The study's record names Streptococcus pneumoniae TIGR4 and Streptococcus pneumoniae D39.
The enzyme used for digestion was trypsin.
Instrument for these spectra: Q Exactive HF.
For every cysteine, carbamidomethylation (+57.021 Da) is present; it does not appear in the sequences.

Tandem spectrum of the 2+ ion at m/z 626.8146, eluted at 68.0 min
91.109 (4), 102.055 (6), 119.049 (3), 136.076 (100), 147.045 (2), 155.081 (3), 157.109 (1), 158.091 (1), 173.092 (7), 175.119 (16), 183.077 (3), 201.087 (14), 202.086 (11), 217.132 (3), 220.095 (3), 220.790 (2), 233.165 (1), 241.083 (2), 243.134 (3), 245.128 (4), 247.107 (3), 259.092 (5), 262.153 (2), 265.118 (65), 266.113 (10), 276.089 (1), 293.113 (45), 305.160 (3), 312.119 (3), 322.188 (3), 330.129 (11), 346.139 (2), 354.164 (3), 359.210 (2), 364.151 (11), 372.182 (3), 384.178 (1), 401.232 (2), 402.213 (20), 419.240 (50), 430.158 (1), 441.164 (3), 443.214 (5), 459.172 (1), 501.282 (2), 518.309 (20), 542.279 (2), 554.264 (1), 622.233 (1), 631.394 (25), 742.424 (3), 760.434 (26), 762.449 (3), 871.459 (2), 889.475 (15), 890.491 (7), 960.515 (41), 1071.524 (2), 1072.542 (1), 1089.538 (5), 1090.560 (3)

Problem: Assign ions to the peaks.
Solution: Y immonium 136.076 | a2 265.118 | y3 419.240 | b2 293.113 | y8 960.515 | y6 760.434 | y5 631.394 | y3-NH3 402.213 | y4 518.309 | y1 175.119 | y7 889.475 | internal EA 201.087 | internal EAE 330.129 | b3 364.151 | internal EA-CO 173.092 | E immonium 102.055 | internal EE 259.092 | internal AEEL 443.214 | internal PF 245.128 | internal PF-CO 217.132 | y6-H2O 742.424 | internal EAE-H2O 312.119 | internal EA-H2O 183.077 | internal EL 243.134 | y2 322.188 | y2-NH3 305.160 | y7-H2O 871.459 | internal EE-H2O 241.083 | y3-H2O 401.232 | y4-NH3 501.282 | b3-H2O 346.139 | b5 622.233 | y1-NH3 158.091 | y9-NH3 1072.542 | internal EAEE 459.172 | y1-H2O 157.109

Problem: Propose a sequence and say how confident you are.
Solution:
1) YEAEELVPFR (high, 99%)

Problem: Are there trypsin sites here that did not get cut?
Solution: Missed cleavages: none.

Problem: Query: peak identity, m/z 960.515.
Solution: m/z 960.515 is assigned as y8, that is, the last 8 residues (AEELVPFR), charge 1+.

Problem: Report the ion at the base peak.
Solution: The peak at m/z 136.076 belongs to Y immonium, i.e. the immonium ion of tyrosine.

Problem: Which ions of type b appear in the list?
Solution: b2, b3 and b5.